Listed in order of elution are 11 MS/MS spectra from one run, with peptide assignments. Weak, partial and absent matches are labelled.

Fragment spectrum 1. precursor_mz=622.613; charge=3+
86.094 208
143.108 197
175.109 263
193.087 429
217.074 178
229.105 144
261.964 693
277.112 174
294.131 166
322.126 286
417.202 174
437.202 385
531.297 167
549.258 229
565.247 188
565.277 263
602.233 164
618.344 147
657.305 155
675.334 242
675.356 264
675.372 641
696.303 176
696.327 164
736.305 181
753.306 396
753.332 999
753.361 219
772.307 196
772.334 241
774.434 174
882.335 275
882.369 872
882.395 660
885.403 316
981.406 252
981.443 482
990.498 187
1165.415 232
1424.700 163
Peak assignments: none made
Best candidate: no peptide assigned

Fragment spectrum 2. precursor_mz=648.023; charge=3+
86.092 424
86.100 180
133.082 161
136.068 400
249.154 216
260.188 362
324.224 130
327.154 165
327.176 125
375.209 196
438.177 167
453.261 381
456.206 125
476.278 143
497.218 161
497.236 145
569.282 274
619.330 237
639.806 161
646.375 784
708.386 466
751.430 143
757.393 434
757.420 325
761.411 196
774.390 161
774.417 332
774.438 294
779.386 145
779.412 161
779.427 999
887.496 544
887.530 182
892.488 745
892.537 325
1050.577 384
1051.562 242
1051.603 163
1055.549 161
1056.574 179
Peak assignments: 476.278 = y4 | 646.375 = y6 +GL | 774.438 = y7 +Q | 887.530 = y8 +L | 1050.577 = y9 +Y | 324.224 = b3 +PLI | 708.386 = b7 | 779.427 = b8 +A | 757.420 = y7-NH3 | 761.411 = b8-H2O | 751.430 = a8
Best candidate: PLIEPSAAIYLQGLTDLK (fairly confident)
Theoretical neutral mass: 1941.0823 Da
Matched intensity: 35%

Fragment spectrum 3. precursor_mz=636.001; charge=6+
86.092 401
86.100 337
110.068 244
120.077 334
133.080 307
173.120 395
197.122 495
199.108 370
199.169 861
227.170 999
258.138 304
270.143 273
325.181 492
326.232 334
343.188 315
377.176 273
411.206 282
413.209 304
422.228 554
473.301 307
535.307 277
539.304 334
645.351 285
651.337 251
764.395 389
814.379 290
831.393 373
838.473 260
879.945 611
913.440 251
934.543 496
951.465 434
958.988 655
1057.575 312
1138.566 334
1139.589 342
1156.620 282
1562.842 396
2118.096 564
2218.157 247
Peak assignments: 934.543 = y8 | 879.945 = y14++ | 958.988 = y16++ +SA | 2218.157 = y19 +TSI | 1057.575 = b9 | 1156.620 = b10 +V | 1139.589 = b10-NH3
Best candidate: LIVFLNENNVPVQLTSISAPEH(+57.02)KFEGLTQIFQK (doubtful); or LIVFLNENNVPVQLTSISAPEHKFE(+57.02)GLTQIFQK (doubtful); or LIVFLNENNVPVQLTSISAPE(+57.02)HKFEGLTQIFQK (doubtful); or LIVFLNENNVPVQLTSISAPEHK(+57.02)FEGLTQIFQK (doubtful)
Same sequence; the site is what is uncertain.

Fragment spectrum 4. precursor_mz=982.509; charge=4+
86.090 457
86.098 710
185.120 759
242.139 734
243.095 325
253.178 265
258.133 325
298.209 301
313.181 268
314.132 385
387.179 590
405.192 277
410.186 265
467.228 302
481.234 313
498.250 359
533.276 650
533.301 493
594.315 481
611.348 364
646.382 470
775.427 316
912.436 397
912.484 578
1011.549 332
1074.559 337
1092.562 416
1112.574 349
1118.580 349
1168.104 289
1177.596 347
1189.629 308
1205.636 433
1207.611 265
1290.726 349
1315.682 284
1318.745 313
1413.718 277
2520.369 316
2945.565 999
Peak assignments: 1092.562 = y10 | 1074.559 = y10-H2O | 2520.369 = b23-NH3 | 86.098 = immonium L/I
Best candidate: DIVSFGFVKNIALHDNQLGLLIEIPSSSEETSAILR via the M+1 peak (doubtful); or DIVSFGFVKNIALHDN(+0.98)QLGLLIEIPSSSEETSAILR (doubtful); or DIVSFGFVKN(+0.98)IALHDNQLGLLIEIPSSSEETSAILR (doubtful)
The extra dalton could be deamidation or an isotope peak.

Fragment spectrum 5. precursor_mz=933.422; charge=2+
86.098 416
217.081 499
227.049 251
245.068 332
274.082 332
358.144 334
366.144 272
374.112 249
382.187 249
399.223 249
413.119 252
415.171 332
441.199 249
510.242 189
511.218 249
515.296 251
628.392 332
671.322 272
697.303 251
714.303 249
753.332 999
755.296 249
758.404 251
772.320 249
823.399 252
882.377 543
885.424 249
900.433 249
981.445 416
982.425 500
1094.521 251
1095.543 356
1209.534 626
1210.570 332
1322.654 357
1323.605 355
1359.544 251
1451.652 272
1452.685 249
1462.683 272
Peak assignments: none made
Best candidate: no confident match

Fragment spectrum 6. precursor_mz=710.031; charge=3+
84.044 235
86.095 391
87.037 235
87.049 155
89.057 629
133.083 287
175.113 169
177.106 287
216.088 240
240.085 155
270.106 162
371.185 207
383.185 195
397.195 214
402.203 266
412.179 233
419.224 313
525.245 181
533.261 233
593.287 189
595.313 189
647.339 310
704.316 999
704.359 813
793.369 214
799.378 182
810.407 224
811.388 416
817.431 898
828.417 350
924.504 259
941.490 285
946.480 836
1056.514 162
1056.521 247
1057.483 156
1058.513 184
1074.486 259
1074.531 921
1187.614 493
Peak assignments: 647.339 = y5 | 704.359 = y6 +G | 817.431 = y7 +L | 946.480 = y8 +E | 1074.531 = y9 +Q | 1187.614 = y10 +I | 828.417 = b8 | 941.490 = b9 +L | 1056.521 = y9-H2O | 412.179 = b4-NH3 | 595.313 = b6-H2O | 810.407 = b8-H2O | 811.388 = b8-NH3 | 84.044 = immonium E-H2O | 86.095 = immonium L/I
Best candidate: QAQTLANTLIQELGNNPFR (fairly confident)
Theoretical neutral mass: 2127.1073 Da
Matched intensity: 51%

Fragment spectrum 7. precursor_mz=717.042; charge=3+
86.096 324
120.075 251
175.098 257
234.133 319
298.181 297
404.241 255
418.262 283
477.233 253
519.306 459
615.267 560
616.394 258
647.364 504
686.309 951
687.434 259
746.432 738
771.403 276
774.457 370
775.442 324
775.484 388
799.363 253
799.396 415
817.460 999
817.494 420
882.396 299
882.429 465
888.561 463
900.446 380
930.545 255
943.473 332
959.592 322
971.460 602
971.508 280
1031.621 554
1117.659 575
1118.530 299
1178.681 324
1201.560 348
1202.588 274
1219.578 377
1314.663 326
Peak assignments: none made
Best candidate: no confident match

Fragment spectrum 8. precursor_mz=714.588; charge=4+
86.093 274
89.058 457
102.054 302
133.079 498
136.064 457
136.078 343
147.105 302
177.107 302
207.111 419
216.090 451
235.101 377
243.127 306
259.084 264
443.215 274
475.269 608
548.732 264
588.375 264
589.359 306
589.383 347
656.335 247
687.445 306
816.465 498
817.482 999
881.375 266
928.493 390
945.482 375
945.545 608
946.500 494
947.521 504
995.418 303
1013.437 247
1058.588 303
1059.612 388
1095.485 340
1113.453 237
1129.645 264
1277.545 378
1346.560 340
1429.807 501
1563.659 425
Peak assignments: 588.375 = y5 | 687.445 = y6 +V | 1129.645 = y10 | 928.493 = y8-NH3 | 207.111 = a2 | 102.054 = immonium E | 136.078 = immonium Y | 589.383 = y5 M+1
Best candidate: YAPLSDEHTTMTYSQALEEVLNTLK via the M+1 peak (tentative)

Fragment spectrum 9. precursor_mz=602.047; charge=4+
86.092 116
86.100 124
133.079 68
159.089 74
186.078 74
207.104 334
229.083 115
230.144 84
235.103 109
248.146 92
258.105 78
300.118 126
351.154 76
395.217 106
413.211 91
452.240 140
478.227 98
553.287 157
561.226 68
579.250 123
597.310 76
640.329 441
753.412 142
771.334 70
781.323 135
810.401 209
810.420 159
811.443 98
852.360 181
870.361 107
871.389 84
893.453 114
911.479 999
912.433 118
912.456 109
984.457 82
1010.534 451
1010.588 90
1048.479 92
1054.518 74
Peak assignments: 395.217 = y3 +FTK | 452.240 = y4 +G | 553.287 = y5 +T | 640.329 = y6 +S | 753.412 = y7 +L | 810.420 = y8 +G | 911.479 = y9 +T | 1010.534 = y10 +V | 235.103 = b2 +AY | 579.250 = b5 +WGT | 870.361 = b8 +YGA | 1054.518 = b10 +LA | 230.144 = y2-H2O | 893.453 = y9-H2O | 781.323 = b7-H2O | 852.360 = b8-H2O | 413.211 = internal LANN | 159.089 = immonium W
Best candidate: AYWGTYGALANNIVTGLSTGFTK (tentative)

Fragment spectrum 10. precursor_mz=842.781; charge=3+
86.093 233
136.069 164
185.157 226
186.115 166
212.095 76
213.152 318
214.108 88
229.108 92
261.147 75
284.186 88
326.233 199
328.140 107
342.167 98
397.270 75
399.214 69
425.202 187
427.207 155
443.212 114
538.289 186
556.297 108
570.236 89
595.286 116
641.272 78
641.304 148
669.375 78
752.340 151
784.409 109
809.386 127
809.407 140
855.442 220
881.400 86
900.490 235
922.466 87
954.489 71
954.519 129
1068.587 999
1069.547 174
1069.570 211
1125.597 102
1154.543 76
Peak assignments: 900.490 = y8 | 1068.587 = y10 +PA | 342.167 = b3 +(+57.02)-GVQ | 443.212 = b4 +T | 556.297 = b5 +L | 669.375 = b6 +L | 784.409 = b7 +D | 855.442 = b8 +A | 954.519 = b9 +V | 954.489 = y9-NH3 | 425.202 = b4-H2O | 538.289 = b5-H2O | 641.304 = internal PTEVVD | 86.093 = immonium L/I
Best candidate: (+57.02)-GVQTLLDAVIDYLPAPTEVVDIK (tentative)

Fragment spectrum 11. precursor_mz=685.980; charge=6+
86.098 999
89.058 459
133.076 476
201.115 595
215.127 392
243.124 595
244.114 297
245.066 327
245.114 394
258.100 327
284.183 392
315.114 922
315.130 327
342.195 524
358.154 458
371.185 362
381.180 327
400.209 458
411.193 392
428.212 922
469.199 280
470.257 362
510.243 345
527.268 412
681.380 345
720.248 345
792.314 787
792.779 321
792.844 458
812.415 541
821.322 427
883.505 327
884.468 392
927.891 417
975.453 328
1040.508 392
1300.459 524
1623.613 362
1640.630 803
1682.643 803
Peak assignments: 975.453 = y8 | 792.314 = y14++ | 1682.643 = y15 +V | 315.130 = b3 +(+57.02)-GAE | 428.212 = b4 +I | 812.415 = b8 | 1040.508 = b10 +VE | 86.098 = immonium L/I
Best candidate: (+57.02)-GAEIVLDGVEYMVLELEDILGIVGSGSC(+57.02)C(+57.02)HTNSHDHK (doubtful); or GAE(+57.02)IVLDGVEYMVLELEDILGIVGSGSC(+57.02)C(+57.02)HTNSHDHK (doubtful)
Same sequence; the site is what is uncertain.

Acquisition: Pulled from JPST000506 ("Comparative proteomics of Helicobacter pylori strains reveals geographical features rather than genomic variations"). Bacterial cell lysates digested with trypsin, with phosphopeptide analysis; LC-MS/MS on Q Exactive and TripleTOF 5600 instruments. enzyme=trypsin.